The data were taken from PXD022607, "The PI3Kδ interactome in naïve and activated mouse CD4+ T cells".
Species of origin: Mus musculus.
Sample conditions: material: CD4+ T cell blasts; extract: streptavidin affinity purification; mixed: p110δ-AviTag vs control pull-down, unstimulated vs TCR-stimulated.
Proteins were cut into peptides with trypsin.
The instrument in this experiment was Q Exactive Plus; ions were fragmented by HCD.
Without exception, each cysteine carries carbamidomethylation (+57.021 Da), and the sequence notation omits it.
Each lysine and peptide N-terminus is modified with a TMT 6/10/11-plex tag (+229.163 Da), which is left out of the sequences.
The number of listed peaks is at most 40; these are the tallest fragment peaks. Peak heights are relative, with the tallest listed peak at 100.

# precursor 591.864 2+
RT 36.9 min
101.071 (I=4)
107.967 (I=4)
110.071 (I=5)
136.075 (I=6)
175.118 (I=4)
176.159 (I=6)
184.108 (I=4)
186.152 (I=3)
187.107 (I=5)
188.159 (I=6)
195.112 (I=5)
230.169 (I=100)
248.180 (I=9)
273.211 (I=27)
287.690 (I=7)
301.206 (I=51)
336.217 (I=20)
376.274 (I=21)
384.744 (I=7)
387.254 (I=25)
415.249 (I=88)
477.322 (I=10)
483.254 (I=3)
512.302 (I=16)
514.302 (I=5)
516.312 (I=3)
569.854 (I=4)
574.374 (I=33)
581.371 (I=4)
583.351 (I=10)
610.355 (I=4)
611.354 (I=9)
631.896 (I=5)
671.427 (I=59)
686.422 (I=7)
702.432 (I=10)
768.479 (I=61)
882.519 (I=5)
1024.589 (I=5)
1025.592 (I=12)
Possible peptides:
#1 ANPPPTK (99%)
PTMs: only the fixed ones
Elemental formula: C48[13C]8H93N11[15N]2O14
Monoisotopic mass: 1181.7174 Da
Share of listed intensity explained: 80%
Bond coverage: 6 of 6
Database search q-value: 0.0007
Source protein: Treacle protein (Tcof1, O08784)
Species: Mus musculus
Neutral mass: 1181.713 Da
Peak labels:
int(PP): 195.112
cleaved tag: 230.169
a(1): 273.211
b(1): 301.206
y(4)++: 336.217
y(1): 376.274
y(5)++: 384.744
a(2): 387.254
b(2): 415.249
y(2): 477.322
b(3): 512.302
y(3): 574.374
parent-NH3++: 583.351
y(4): 671.427
y(5): 768.479
y(6): 882.519